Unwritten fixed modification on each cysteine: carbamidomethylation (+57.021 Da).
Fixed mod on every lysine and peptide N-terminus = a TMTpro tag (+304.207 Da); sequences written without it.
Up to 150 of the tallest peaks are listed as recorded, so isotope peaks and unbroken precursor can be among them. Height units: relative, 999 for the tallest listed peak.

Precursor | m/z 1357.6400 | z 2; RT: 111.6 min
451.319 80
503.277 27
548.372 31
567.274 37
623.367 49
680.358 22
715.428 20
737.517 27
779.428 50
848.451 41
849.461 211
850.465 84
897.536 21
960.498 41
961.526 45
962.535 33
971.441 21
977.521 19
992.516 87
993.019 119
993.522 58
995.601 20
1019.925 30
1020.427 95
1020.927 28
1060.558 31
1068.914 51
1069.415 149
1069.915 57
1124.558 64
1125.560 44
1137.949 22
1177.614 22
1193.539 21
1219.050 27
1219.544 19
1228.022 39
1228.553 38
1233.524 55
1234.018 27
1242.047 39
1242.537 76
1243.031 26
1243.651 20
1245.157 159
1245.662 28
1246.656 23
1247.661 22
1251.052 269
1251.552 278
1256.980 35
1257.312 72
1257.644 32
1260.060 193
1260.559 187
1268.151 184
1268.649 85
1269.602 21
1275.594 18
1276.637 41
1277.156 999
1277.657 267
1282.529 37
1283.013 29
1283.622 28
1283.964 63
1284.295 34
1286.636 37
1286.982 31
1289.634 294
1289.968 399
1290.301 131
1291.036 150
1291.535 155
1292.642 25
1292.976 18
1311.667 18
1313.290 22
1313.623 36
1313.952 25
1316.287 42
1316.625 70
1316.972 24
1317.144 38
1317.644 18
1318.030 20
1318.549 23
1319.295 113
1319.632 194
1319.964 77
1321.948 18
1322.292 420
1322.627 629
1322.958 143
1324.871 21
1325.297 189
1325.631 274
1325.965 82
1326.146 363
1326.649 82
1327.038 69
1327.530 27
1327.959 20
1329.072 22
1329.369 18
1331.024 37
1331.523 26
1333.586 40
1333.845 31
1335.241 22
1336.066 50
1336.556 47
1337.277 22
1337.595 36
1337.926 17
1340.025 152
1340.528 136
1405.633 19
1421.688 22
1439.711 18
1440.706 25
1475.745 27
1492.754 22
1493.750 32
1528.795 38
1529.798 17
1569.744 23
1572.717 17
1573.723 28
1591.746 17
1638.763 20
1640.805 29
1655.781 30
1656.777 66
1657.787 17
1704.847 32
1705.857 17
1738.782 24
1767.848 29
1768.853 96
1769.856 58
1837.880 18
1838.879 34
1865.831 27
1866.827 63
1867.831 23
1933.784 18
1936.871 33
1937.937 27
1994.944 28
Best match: M(ox)DLVS(ph)LSEESVM(ox)QPEGDK, 90%
Modifications: oxidation on M1, phosphorylation on S5 and oxidation on M12; Molecular formula: C98[13C]14H187N22[15N]4O44PS2; Share of listed intensity explained: 14%; Cleavages seen: 11 of 17; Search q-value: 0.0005; From protein: Ribosomal protein S6 kinase delta-1 (Rps6kc1, Q8BLK9); Neutral mass: 2713.265 Da; Order taken from the database: M1-D2, S7-E8, E9-V11, P14-E15, G16-D17
Marked peaks: y1 at 451.32; b2-CH4SO at 503.28; b2 at 567.27; y3 at 623.37; b3 at 680.36; b4-CH4SO at 715.43; b4 at 779.43; b5-H3PO4 at 848.45; y5 at 849.46; y5 13C at 850.47; y6-NH3 at 960.50; b6-H3PO4 at 961.53; b6-H3PO4 13C at 962.54; y6 at 977.52; y7-CH4SO at 1060.56; y7 at 1124.56; y7 13C at 1125.56; b8-H3PO4 at 1177.61; y9-CH4SO at 1246.66; y9-CH4SO 13C at 1247.66; b8 at 1275.59; y9-H2O at 1292.64; y10-H2O at 1421.69; y10 at 1439.71; y10 13C at 1440.71; b11-H3PO4 at 1492.75; b11-H3PO4 13C at 1493.75; b11-H2O at 1572.72; b11-H2O 13C at 1573.72; y12 at 1655.78; y13-CH4SO at 1704.85; y13-CH4SO 13C at 1705.86; b13-H3PO4 at 1767.85; y13 at 1768.85; y13 13C at 1769.86; y14-H3PO4 at 1837.88; y14-H3PO4 13C at 1838.88; b13 at 1865.83

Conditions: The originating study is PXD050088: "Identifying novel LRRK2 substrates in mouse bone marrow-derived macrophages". Sample from Mus musculus. Experimental condition: material: bone marrow-derived macrophages. Protease for the digest: trypsin. The instrument was Orbitrap Eclipse, and the fragmentation method was CID.